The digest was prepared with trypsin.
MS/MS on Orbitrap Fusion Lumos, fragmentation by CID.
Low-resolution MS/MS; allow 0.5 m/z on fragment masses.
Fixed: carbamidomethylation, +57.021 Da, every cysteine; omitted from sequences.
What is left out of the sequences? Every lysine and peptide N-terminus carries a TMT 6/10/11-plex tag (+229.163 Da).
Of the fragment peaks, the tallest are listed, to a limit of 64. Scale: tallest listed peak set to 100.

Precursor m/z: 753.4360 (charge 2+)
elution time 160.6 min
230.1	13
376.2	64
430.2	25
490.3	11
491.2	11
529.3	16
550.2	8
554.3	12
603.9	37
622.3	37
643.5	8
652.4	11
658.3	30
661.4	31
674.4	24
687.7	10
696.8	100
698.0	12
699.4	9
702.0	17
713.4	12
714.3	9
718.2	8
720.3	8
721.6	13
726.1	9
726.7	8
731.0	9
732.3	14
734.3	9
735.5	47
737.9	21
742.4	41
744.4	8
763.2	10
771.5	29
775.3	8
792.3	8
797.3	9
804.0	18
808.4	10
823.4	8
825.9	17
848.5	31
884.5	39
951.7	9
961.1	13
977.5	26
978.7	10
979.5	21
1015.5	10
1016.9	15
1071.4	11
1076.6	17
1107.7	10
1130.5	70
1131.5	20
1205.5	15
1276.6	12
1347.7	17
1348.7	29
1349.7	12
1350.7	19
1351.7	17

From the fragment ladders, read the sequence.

Precursor m/z 753.4360 at 2+ works out to 1504.857 Da neutral mass.

y series from the C-terminal end, starting value H2O + H+ (19.018):
y1 376.2: +357.2 = K(+229.16)
y2 491.2: +115.0 = D
y3 622.3: +131.1 = M
y4 735.5: +113.2 = L/I
y5 848.5: +113.0 = L/I
y6 977.5: +129.0 = E
y7 1076.6: +99.1 = V
y8 1205.5: +128.9 = E
Going from the last y ion to the whole peptide (MH+): 300.4 = A with the terminal +229.16

From a start of one proton (1.007), the b ions read from the N-terminal end:
b2 430.2: +429.2 = possibly A + E, or L/I + S, or T + V, after taking off the terminal +229.16 (order not shown)
b3 529.3: +99.1 = V
b4 658.3: +129.0 = E
b5 771.5: +113.2 = L/I
b6 884.5: +113.0 = L/I
b7 1015.5: +131.0 = M
b8 1130.5: +115.0 = D
Going from the last b ion to the whole peptide (MH+ minus water): 357.4 = K(+229.16)

Matched to AEVELIMDK, 1504.858 Da calc. The masses do not tell L from I, so that choice is not read from the ladders.

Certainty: high, 99%
Fragment assignments: y1 at 376.2, b2 at 430.2, y2 at 491.2, b3 at 529.3, y3 at 622.3, b4 at 658.3, y4 at 735.5, prec-H2O^2 at 744.4, b5 at 771.5, y5 at 848.5, b6 at 884.5, y6 at 977.5, b7 at 1015.5, y7 at 1076.6, b8 at 1130.5, b8 isotope at 1131.5, y8 at 1205.5